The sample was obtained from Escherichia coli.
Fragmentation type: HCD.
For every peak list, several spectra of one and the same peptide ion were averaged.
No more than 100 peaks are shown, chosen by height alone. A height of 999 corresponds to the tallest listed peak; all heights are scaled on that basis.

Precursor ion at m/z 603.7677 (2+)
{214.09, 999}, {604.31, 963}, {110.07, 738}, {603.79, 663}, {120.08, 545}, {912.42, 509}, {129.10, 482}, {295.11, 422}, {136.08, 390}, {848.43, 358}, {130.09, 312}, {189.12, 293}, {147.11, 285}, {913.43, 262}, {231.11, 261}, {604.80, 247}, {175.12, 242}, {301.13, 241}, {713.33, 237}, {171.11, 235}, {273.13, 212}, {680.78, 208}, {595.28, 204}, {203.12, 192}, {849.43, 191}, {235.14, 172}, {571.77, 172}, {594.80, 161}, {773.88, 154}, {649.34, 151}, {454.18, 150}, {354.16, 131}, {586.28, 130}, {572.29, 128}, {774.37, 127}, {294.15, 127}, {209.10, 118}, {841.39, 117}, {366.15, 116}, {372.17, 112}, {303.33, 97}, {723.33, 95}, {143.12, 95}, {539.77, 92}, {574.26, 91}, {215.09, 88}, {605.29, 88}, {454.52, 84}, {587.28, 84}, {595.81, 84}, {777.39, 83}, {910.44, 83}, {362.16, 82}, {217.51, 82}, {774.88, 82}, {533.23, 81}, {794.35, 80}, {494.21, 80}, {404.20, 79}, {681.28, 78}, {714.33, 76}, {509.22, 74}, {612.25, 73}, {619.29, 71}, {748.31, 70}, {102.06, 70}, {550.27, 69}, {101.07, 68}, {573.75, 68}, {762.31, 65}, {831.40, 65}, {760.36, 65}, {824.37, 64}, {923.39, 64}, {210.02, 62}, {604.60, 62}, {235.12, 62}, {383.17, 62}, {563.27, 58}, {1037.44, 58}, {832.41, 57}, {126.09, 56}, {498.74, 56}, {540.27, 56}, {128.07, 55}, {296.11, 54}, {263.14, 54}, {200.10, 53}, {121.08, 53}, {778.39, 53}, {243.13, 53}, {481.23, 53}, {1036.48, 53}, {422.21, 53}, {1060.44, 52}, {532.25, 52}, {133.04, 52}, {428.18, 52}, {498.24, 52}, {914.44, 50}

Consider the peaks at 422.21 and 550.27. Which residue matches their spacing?
Spacing 128.06 -> glutamine (Q), residue mass 128.06.

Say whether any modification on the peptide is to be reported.
Yes, the peptide has oxidation on M2 and oxidation on M8.

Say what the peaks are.
147.11 → y1
294.15 → y2
422.21 → y3
550.27 → y4
713.33 → y5
841.39 → y6
912.42 → y7
295.11 → b2
366.15 → b3
494.21 → b4
1060.44 → b8
129.10 → y1-H2O
130.09 → y1-NH3
404.20 → y3-H2O
533.23 → y4-NH3
649.34 → y5-CH4SO
777.39 → y6-CH4SO
824.37 → y6-NH3
848.43 → y7-CH4SO
231.11 → b2-CH4SO
571.77 → p-CH4SO^2
101.07 → Q immonium
120.08 → F immonium
136.08 → Y immonium
121.08 → F immonium iso1
296.11 → b2 iso1
714.33 → y5 iso1
778.39 → y6-CH4SO iso1
849.43 → y7-CH4SO iso1
913.43 → y7 iso1
914.44 → y7 iso2

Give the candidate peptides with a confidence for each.
FM[Oxidation]AQYQQM[Oxidation]K
Certainty: 0.99

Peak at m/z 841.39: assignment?
The peak at m/z 841.39 is the ion y6, which here means the last 6 residues (QYQQMK), charge 1+.

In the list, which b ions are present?
b2, b3, b4 and b8.